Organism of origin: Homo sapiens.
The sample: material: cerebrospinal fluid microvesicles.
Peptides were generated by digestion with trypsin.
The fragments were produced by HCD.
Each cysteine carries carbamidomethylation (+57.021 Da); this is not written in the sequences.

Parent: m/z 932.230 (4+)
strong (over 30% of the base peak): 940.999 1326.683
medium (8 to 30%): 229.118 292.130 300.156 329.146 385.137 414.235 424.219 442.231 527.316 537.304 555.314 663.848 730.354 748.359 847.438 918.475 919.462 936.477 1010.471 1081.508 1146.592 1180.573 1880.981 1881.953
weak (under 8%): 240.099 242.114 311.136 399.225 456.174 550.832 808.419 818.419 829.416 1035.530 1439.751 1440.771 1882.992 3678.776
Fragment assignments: int. ID 229.12; int. PGS 242.11; b2 292.13; int. AID 300.16; int. QEA-H2O 311.14; int. QEA 329.15; int. VAID 399.23; int. PGSSL 442.23; int. PGSSLL 555.31; y12^2 663.85; b6-H2O 730.35; b6 748.36; y7 808.42; b7-H2O 829.42; b7 847.44; b8 918.48; y8-NH3 919.46; y8 936.48; y18^2 941.00; y9 1035.53; b10 1146.59; y12 1326.68; y13 1439.75; y18 1880.98
Possible peptides:
1) YQQQTVVAIDLAGDETIPGSSLLPGHVQAYQEAVK (0.90)
Theoretical neutral mass: 3724.8948 Da
Share of listed intensity explained: 73%
Bonds covered: 11 of 34
Source protein: Adenosine deaminase (ADA, P00813)
Residues: 172-206
Neutral mass: 3724.891 Da
Order not shown by the fragments: Y1-Q2, Q3-V6, I9-D10, L11-I17, P18-L22, P24-H26, A29-K35